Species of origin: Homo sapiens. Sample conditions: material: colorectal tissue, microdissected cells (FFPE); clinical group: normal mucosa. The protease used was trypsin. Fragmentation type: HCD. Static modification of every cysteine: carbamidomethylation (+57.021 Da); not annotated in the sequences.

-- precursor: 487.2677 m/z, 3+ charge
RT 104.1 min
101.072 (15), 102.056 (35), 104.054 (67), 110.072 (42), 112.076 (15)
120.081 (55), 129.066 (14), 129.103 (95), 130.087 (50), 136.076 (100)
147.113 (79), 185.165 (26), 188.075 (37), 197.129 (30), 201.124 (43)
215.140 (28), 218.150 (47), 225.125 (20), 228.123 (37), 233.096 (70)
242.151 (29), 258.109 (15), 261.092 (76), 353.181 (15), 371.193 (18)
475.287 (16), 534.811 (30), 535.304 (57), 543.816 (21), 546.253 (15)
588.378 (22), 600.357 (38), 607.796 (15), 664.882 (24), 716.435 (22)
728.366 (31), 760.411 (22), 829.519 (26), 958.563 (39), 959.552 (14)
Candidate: MEIQEIQLKEAK - 0.50 or MELQEIQLKEAK - 0.50
Neutral mass: 1458.781 Da
Fragment annotation, assuming the first:
y1-18	129.10
y1	147.11
b2	261.09
a2	233.10
M immonium	104.05
y9-17^2	535.30
y1-17	130.09
y2	218.15
y2-17	201.12
y8	958.56
y10^2	600.36
E immonium	102.06
y9-18^2	534.81
internal-IQ	242.15
y7	829.52
y11^2	664.88
y6	716.44
y5	588.38
y9^2	543.82
internal-EIQ	371.19
y4	475.29
internal-QE	258.11
Q immonium	101.07